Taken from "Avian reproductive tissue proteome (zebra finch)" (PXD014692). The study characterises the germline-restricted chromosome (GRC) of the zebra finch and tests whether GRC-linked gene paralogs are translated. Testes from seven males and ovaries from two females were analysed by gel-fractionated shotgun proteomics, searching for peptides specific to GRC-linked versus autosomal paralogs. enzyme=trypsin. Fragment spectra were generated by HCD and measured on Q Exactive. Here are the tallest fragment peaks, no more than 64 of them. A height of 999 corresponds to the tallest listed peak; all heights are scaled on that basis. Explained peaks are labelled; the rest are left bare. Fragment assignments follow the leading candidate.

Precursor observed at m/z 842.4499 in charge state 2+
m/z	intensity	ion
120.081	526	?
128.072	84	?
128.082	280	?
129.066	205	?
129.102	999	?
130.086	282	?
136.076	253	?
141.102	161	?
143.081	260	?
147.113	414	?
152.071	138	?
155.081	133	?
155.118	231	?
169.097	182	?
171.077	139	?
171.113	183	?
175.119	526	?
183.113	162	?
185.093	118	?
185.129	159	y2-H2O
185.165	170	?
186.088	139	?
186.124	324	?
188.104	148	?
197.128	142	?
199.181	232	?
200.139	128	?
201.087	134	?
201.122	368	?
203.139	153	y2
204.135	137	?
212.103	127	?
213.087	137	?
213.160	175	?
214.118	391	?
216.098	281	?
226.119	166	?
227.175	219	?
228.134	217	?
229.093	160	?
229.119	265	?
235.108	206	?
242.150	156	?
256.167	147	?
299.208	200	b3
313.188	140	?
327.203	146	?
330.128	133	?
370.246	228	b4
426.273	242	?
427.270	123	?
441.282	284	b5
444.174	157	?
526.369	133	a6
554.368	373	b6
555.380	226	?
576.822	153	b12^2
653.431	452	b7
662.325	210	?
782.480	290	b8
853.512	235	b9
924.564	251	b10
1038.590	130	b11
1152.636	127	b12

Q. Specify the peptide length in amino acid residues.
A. Length: 17 residues.

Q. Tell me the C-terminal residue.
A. Alanine, A.

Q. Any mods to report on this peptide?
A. The answer is no.

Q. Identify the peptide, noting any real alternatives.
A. KVAAALVEAANNVDDLA 99%